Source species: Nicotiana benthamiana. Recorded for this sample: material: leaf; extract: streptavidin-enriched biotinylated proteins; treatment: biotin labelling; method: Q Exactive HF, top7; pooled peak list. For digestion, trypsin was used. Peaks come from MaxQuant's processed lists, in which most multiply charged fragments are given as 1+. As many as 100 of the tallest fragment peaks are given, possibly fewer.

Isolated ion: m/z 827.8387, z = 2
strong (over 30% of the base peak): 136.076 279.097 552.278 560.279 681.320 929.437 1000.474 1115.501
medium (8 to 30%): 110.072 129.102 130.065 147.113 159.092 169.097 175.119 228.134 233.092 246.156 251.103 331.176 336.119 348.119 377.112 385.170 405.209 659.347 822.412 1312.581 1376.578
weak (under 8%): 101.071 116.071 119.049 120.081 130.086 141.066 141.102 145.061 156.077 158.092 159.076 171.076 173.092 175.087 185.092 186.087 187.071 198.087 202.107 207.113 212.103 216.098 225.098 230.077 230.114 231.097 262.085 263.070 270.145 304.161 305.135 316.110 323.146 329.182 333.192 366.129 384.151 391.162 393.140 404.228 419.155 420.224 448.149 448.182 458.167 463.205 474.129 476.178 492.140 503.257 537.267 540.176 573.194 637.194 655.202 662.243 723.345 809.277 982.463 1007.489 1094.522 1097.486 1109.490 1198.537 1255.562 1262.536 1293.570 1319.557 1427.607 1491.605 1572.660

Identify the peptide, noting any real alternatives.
{"YDGGM[+15.9949]DATFEFTER": "secure"}

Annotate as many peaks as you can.
y1: 175.119
y2: 304.161
y3: 405.209
y4: 552.278
y5: 681.320
y7: 929.437
y8: 1000.474
y9: 1115.501
y10: 1262.536
y11: 1319.557
y12: 1376.578
y13: 1491.605
b2: 279.097
b3: 336.119
b4: 393.140
b5: 540.176
b6: 655.202
y1-NH3: 158.092
y8-H2O: 982.463
y9-H2O: 1097.486
y10-CH4SO: 1198.537
y11-CH4SO: 1255.562
y12-CH4SO: 1312.581
y13-CH4SO: 1427.607
b5-CH4SO: 476.178
b6-H2O: 637.194
b7-CH4SO: 662.243
b8-H2O: 809.277
a2: 251.103
internal DA-CO: 159.076
internal AT: 173.092
internal DA: 187.071
internal DGG: 230.077
internal TE: 231.097
internal GGM[+15.9949]: 262.085
internal M[+15.9949]D: 263.070
internal DGGM[+15.9949]: 377.112
Imm-F: 120.081
Imm-Y: 136.076

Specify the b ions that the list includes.
b2, b3, b4, b5 and b6.

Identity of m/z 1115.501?
The signal at m/z 1115.501 is annotated y9: the last 9 residues (DATFEFTER), charge 1+.

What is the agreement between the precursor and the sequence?
The error is +0.7 ppm relative to the theoretical m/z of 827.8381.

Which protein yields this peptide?
Uncharacterized protein LOC104223818 (LOC104223818, A0A1U7WG62, Nicotiana sylvestris), residues 312 to 325 (other genes whose proteins hold it: 1).